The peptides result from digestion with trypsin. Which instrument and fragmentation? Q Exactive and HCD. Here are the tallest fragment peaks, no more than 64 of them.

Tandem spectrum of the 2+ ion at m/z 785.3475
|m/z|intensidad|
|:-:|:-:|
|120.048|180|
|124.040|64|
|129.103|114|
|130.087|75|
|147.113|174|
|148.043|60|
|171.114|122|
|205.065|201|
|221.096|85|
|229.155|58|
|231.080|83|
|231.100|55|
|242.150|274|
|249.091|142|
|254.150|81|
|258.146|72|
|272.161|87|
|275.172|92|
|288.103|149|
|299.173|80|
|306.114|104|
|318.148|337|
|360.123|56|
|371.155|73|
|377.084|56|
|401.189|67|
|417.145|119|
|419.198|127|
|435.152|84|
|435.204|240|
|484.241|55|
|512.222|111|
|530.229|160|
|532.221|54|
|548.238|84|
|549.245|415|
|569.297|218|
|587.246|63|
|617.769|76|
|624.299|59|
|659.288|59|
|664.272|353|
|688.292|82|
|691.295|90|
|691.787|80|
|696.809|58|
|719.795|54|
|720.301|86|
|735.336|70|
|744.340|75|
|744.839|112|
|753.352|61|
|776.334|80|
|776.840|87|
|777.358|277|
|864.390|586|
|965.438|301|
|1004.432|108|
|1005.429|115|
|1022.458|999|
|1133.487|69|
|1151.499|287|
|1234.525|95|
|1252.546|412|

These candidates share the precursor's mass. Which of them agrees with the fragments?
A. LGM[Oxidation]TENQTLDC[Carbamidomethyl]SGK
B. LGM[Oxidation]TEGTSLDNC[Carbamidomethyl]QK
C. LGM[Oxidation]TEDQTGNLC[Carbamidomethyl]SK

Candidate B.

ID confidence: firm
Interpreted peaks:
y9: 1022.46
y7: 864.39
y4: 549.25
y11: 1252.55
y5: 664.27
b3: 318.15
y8: 965.44
y10: 1151.50
y6: 777.36
y3: 435.20
int GM[Oxidation]: 205.07
y1: 147.11
b5-H2O: 530.23
int GM[Oxidation]T-H2O: 288.10
int M[Oxidation]T: 249.09
b4: 419.20
b2: 171.11
y9-NH3: 1005.43
y1-H2O: 129.10
int GM[Oxidation]T: 306.11
y11-H2O: 1234.53
y2: 275.17
y12-H2O++: 691.30
parent-NH3++: 776.84
y13-NH3++: 720.30
int M[Oxidation]T-CO: 221.10
b5: 548.24
int GM[Oxidation]TE: 435.15
int M[Oxidation]T-H2O: 231.08
b7-H2O: 688.29
b3-CH4SO: 254.15
y12-NH3++: 691.79
y11-H2O++: 617.77
y1-NH3: 130.09
y2-NH3: 258.15
y10-H2O: 1133.49
b4-H2O: 401.19
b6-H2O: 587.25
parent-CH4SO++: 753.35
b5-CH4SO: 484.24
int TE: 231.10
y13-H2O++: 719.80
y4-NH3: 532.22